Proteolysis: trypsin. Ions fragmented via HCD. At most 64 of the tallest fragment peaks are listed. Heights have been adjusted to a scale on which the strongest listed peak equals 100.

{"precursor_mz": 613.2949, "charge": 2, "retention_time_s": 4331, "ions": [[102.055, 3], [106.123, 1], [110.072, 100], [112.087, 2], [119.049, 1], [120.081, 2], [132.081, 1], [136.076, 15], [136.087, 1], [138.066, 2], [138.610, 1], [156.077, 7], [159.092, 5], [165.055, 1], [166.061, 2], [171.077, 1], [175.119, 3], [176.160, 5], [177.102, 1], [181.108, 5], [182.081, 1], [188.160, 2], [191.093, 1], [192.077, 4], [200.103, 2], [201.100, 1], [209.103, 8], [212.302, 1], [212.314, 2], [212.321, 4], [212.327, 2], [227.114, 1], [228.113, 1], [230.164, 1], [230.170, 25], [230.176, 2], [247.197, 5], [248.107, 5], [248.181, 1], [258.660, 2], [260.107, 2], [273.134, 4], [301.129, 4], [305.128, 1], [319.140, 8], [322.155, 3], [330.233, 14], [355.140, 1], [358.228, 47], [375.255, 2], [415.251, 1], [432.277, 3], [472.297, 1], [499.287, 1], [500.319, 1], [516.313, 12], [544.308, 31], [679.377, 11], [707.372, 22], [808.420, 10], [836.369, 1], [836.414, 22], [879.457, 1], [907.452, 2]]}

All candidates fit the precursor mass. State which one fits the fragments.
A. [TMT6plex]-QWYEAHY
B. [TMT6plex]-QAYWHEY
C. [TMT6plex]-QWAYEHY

A fits best.

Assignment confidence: 98%
Annotation: 102.055 = immonium E, 110.072 = immonium H, 136.076 = immonium Y, 159.092 = immonium W, 181.108 = int AH-CO, 182.081 = y1, 209.103 = int AH, 230.170 = whole tag, 301.129 = y2-H2O, 319.140 = y2, 330.233 = a1, 358.228 = b1, 516.313 = a2, 544.308 = b2, 679.377 = a3, 707.372 = b3, 808.420 = a4, 836.414 = b4, 879.457 = a5, 907.452 = b5